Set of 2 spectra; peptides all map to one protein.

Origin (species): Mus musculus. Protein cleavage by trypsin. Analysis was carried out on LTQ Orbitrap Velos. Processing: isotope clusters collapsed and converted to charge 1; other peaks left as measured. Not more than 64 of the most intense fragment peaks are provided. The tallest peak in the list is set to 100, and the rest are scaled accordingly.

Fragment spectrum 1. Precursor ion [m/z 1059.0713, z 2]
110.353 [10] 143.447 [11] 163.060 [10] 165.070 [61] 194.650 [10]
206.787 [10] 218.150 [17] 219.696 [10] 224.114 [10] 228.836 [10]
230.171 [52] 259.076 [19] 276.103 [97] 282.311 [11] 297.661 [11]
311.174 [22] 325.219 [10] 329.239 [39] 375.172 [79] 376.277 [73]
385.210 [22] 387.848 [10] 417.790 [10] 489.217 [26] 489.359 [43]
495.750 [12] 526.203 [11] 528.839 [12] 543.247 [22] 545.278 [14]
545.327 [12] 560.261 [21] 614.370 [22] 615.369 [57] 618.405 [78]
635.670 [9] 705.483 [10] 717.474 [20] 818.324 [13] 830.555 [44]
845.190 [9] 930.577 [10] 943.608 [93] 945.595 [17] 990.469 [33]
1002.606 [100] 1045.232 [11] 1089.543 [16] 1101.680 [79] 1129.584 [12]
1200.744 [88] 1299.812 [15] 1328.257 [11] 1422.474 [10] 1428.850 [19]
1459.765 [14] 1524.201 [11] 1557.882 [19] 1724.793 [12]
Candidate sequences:
#1 M(ox)QVNAEEVVVGDLVEIK(tmt) (prob. 99%)
Peaks accounted for:
110.353 [10][?] 143.447 [11][?] 163.060 [10][?] 165.070 [61][?] 194.650 [10][?]
206.787 [10][?] 218.150 [17][?] 219.696 [10][?] 224.114 [10][?] 228.836 [10][?]
230.171 [52][cleaved tag] 259.076 [19][b2-NH3] 276.103 [97][b2] 282.311 [11][?] 297.661 [11][?]
311.174 [22][b3-CH4SO] 325.219 [10][?] 329.239 [39][?] 375.172 [79][b3] 376.277 [73][y1]
385.210 [22][internal VGDL] 387.848 [10][?] 417.790 [10][?] 489.217 [26][b4] 489.359 [43][y2]
495.750 [12][?] 526.203 [11][?] 528.839 [12][?] 543.247 [22][?] 545.278 [14][?]
545.327 [12][?] 560.261 [21][?] 614.370 [22][?] 615.369 [57][?] 618.405 [78][y3]
635.670 [9][?] 705.483 [10][?] 717.474 [20][y4] 818.324 [13][b7] 830.555 [44][y5]
845.190 [9][?] 930.577 [10][?] 943.608 [93][?] 945.595 [17][y6] 990.469 [33][?]
1002.606 [100][y7] 1045.232 [11][?] 1089.543 [16][?] 1101.680 [79][y8] 1129.584 [12][?]
1200.744 [88][y9] 1299.812 [15][y10] 1328.257 [11][?] 1422.474 [10][?] 1428.850 [19][y11]
1459.765 [14][?] 1524.201 [11][?] 1557.882 [19][y12] 1724.793 [12][?]

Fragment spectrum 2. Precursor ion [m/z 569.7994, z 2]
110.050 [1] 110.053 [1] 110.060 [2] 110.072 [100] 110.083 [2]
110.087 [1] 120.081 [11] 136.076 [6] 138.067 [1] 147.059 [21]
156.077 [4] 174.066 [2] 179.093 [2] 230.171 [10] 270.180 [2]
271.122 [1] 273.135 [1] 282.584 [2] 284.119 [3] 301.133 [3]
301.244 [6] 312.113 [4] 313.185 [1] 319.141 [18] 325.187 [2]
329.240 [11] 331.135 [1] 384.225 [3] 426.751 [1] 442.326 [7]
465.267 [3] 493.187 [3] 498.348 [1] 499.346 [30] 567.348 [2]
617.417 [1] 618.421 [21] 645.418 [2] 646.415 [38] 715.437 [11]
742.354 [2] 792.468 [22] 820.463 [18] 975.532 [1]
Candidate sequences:
#1 (tmt)-VLGFC(pam)HY (prob. 90%)
Peaks accounted for:
110.050 [1][?] 110.053 [1][?] 110.060 [2][?] 110.072 [100][imm(H)] 110.083 [2][?]
110.087 [1][?] 120.081 [11][imm(F)] 136.076 [6][imm(Y)] 138.067 [1][?] 147.059 [21][?]
156.077 [4][?] 174.066 [2][?] 179.093 [2][?] 230.171 [10][cleaved tag] 270.180 [2][?]
271.122 [1][?] 273.135 [1][?] 282.584 [2][?] 284.119 [3][internal C(pam)H-CO] 301.133 [3][y2-H2O]
301.244 [6][a1] 312.113 [4][internal C(pam)H] 313.185 [1][?] 319.141 [18][y2] 325.187 [2][?]
329.240 [11][b1] 331.135 [1][?] 384.225 [3][?] 426.751 [1][?] 442.326 [7][b2]
465.267 [3][?] 493.187 [3][y3] 498.348 [1][?] 499.346 [30][b3] 567.348 [2][?]
617.417 [1][?] 618.421 [21][a4] 645.418 [2][?] 646.415 [38][b4] 715.437 [11][?]
742.354 [2][?] 792.468 [22][a5] 820.463 [18][b5] 975.532 [1][?]

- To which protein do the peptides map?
  Sodium/potassium-transporting ATPase subunit alpha-3 (Atp1a3, Q6PIC6).

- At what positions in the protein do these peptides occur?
  MQVNAEEVVVGDLVEIK (168-184), VLGFCHY (542-548).

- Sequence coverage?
  24 of its 1013 residues (2%).